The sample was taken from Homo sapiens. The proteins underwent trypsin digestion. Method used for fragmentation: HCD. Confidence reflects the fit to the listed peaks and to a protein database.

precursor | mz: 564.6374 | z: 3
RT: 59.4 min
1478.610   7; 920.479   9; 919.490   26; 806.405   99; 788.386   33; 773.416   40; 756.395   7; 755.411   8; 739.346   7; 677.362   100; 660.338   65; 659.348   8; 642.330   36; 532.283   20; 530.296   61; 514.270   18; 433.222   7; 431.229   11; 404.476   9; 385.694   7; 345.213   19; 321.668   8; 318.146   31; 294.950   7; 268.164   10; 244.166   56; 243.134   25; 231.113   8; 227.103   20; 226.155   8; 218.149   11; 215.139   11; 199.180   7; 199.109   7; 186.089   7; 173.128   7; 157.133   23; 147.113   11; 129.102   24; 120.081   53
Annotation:
| m/z | ion |
|---|---|
| 147.113 | y(1) |
| 244.166 | y(2) |
| 345.213 | y(3) |
| 530.296 | y(5) |
| 677.362 | y(6) |
| 806.405 | y(7) |
| 919.490 | y(8) |
| 318.146 | b(3) |
| 431.229 | b(4) |
| 532.283 | b(5) |
| 660.338 | b(6) |
| 773.416 | b(7) |
| 129.102 | y(1)-H2O |
| 226.155 | y(2)-H2O |
| 659.348 | y(6)-H2O |
| 788.386 | y(7)-H2O |
| 514.270 | b(5)-H2O |
| 642.330 | b(6)-H2O |
| 755.411 | b(7)-H2O |
| 756.395 | b(7)-NH3 |
| 186.089 | int GQ |
| 199.109 | int TP |
| 215.139 | int LT |
| 243.134 | int LE |
| 120.081 | imm. F |
Putative IDs:
1) VAM[Oxidation]LTQILEFGQTPK [0.99]
Modifications: oxidation on M3; Formula: C76H126N18O23S; Theoretical neutral mass: 1690.8964 Da; Precursor error: -3.6 ppm; Matched intensity: 84%; Cleavages seen: 11 of 14; Source protein: Protein FAN (NSMAF, Q92636); Measured neutral mass: 1690.890 Da